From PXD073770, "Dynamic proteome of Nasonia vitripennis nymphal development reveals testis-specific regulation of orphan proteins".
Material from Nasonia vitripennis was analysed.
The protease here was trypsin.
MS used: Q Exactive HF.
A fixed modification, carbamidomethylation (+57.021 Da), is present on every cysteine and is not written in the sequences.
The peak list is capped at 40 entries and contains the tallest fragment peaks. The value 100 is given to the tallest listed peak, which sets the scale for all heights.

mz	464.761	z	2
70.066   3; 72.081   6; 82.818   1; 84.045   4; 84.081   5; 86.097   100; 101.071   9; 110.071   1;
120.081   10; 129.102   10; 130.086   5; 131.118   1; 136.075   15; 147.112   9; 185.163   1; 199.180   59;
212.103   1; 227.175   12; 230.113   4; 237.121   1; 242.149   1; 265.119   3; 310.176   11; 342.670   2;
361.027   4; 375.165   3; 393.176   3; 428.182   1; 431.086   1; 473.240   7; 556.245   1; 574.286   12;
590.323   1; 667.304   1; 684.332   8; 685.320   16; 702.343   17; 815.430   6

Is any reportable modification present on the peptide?
None.

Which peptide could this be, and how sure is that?
LLQTYYK, almost certain

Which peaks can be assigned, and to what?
[(84.045, "immonium Q-NH3"), (84.081, "immonium K-NH3"), (86.097, "immonium L/I"), (101.071, "immonium Q"), (129.102, "y1-H2O"), (130.086, "y1-NH3"), (136.075, "immonium Y"), (147.112, "y1"), (199.180, "a2"), (212.103, "int QT-H2O"), (227.175, "b2"), (230.113, "int QT"), (237.121, "int TY-CO"), (242.149, "int LQ"), (265.119, "int TY"), (310.176, "y2"), (342.670, "y5-H2O++"), (375.165, "int QTY-H2O"), (393.176, "int QTY"), (428.182, "int TYY"), (473.240, "y3"), (574.286, "y4"), (684.332, "y5-H2O"), (685.320, "y5-NH3"), (702.343, "y5"), (815.430, "y6")]

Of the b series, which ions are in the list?
b2.

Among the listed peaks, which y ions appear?
y1, y2, y3, y4, y5 and y6.

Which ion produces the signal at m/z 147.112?
The peak at m/z 147.112 is y1: the last residue (K), charge 1+.